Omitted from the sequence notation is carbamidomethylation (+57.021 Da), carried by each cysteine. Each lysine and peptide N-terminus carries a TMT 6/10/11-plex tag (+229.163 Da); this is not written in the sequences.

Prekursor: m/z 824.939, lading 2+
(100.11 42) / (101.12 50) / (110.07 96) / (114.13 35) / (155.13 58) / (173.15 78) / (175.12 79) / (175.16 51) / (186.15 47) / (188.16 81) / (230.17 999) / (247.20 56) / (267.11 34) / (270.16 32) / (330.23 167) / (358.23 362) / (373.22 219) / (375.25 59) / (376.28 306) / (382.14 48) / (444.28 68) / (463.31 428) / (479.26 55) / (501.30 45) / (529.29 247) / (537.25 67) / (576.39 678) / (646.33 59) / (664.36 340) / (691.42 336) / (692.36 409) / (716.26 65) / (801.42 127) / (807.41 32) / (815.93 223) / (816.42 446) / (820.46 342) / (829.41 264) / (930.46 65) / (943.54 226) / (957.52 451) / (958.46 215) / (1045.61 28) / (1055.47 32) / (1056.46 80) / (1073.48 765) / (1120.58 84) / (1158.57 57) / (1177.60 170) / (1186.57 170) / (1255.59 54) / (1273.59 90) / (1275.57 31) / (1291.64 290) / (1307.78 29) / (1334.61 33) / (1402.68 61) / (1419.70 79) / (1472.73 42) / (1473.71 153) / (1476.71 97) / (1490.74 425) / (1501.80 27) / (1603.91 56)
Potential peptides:
- QNGYHEDISK (confidence 99%)
Modified residues: only the fixed ones; Molecular formula: C66[13C]8H115N17[15N]2O23; Cleavages seen: 9 of 9; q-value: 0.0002; Taxon: Staphylococcus aureus; Neutral mass: 1647.863 Da; Residues whose order the peaks leave open: none
Assignments: 110.07 imm(H), 230.17 whole tag, 267.11 int. HE, 330.23 a1, 358.23 b1, 376.28 y1, 382.14 int. HED, 444.28 a2, 463.31 y2, 479.26 y6^2, 501.30 a3, 529.29 b3, 537.25 b7^2, 576.39 y3, 646.33 y9^2, 664.36 a4, 691.42 y4, 692.36 b4, 801.42 a5, 815.93 prec-H2O^2, 816.42 prec-NH3^2, 820.46 y5, 829.41 b5, 930.46 a6, 957.52 y6, 958.46 b6, 1055.47 b7-H2O, 1056.46 b7-NH3, 1073.48 b7, 1120.58 y7, 1158.57 a8, 1177.60 y8, 1186.57 b8, 1255.59 b9-H2O, 1273.59 b9, 1291.64 y9

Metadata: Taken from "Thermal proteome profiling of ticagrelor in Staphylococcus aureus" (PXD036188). Organism of origin: Staphylococcus aureus. Experimental condition: tmt mix: ticagrelor doses and temperatures (2D thermal proteome profiling). Proteins were subjected to digestion with trypsin. The data come from Q Exactive.